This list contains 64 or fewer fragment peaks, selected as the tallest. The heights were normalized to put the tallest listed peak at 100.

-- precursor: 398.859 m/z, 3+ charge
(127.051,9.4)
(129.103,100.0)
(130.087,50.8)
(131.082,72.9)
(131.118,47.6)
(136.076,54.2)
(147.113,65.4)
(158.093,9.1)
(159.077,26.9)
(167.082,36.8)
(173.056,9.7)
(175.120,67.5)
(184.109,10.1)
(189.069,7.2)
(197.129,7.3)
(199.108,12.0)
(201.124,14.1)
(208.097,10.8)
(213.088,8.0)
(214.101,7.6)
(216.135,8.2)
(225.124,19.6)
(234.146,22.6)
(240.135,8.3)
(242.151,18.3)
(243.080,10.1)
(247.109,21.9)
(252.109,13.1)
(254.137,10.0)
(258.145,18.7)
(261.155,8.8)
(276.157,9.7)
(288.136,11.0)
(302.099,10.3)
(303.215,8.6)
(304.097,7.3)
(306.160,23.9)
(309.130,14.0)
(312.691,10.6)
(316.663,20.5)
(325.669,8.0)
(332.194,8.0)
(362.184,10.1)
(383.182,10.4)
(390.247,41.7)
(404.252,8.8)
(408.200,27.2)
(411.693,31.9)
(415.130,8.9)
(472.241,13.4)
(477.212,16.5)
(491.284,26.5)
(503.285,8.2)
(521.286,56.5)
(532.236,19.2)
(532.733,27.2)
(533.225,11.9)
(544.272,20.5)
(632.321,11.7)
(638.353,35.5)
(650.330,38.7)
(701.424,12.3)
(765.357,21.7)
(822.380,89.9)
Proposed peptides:
1. LQMGDEMSKR: almost certain
Formula: C47H83N15O17S2 | Monoisotopic mass: 1193.5533 Da | Share of listed intensity explained: 36% | Bonds covered: 8 of 9 | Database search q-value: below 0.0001
Labelled peaks: 175.120 is y1+, 303.215 is y2+, 390.247 is y3+, 521.286 is y4+, 650.330 is y5+, 325.669 is y5++, 765.357 is y6+, 383.182 is y6++, 822.380 is y7+, 411.693 is y7++, 477.212 is y8++, 242.151 is b2+, 158.093 is y1-NH3+, 632.321 is y5-H2O+, 316.663 is y5-H2O++, 532.236 is y9-H2O++, 532.733 is y9-NH3++, 225.124 is b2-NH3+, 302.099 is int(GDE), 304.097 is int(MGD)

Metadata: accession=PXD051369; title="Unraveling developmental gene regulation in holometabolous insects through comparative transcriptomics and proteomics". The sample originates from Bombyx mori. Experimental condition: material: whole animal; time: pupa, day 3 post-pupation; stage: pupa. Peptides were produced with trypsin as the protease. Instrument and fragmentation method: Orbitrap Exploris 480, HCD.